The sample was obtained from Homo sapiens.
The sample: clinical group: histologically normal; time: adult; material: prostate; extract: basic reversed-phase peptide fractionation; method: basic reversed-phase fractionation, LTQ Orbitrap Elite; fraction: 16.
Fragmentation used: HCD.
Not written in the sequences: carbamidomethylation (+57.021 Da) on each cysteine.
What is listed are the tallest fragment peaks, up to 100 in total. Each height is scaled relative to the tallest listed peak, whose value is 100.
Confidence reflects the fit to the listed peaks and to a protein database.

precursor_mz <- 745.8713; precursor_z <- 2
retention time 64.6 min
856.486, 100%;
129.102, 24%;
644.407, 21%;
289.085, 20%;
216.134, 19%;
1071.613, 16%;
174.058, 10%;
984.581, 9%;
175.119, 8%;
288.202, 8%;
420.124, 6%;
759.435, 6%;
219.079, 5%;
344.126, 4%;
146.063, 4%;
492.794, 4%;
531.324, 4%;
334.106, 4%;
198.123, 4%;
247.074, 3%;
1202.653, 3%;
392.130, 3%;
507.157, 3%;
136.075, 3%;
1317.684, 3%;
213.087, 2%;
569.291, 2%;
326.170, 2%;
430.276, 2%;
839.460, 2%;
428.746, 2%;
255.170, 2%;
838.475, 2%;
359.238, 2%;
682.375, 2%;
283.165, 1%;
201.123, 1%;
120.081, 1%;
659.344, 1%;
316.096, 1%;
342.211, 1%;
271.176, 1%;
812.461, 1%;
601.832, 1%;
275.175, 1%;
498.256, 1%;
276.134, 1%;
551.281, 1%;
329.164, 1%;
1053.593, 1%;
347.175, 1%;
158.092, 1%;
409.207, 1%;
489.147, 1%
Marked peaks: y1 +R 175.119; y2 +L 288.202; y3 +A 359.238; y4 +A 430.276; y5 +T 531.324; y6 +L 644.407; y7 +D 759.435; y8 +P 856.486; y8²⁺ 428.746; y9 +K 984.581; y9²⁺ 492.794; y10 +S 1071.613; y11 +M 1202.653; y11²⁺ 601.832; y12 +D 1317.684; y12²⁺ 659.344; b1 +[Acetyl]-M 174.058; b2 +D 289.085; b3 +M 420.124; b4 +S 507.157; y1-NH3 158.092; y2-NH3 271.176; y3-NH3 342.211; y8-H2O 838.475; y8-NH3 839.460; y10-H2O 1053.593; b4-H2O 489.147; a1 146.063; a3 392.130; SK-H2O internal 198.123; PD internal 213.087; SK internal 216.134; MS internal 219.079; DM internal 247.074; DMS-H2O internal 316.096; PDL internal 326.170; MSK-H2O internal 329.164; DMS internal 334.106; MSK internal 347.175; PDLTA internal 498.256; PDLTAA internal 569.291
Best match: [Acetyl]-MDMSKPDLTAALR
Estimated confidence: almost certain, 99%
Alternative assignments: none
Mods: acetylation on the N-terminus; Calculated monoisotopic mass: 1489.7269 Da; Precursor error: +0.8 ppm; Protein match: Desmin (DES, P17661); Position in protein: 263-275; Protein's organism: Homo sapiens; Measured neutral mass: 1489.728 Da; Stretches of unproven order: none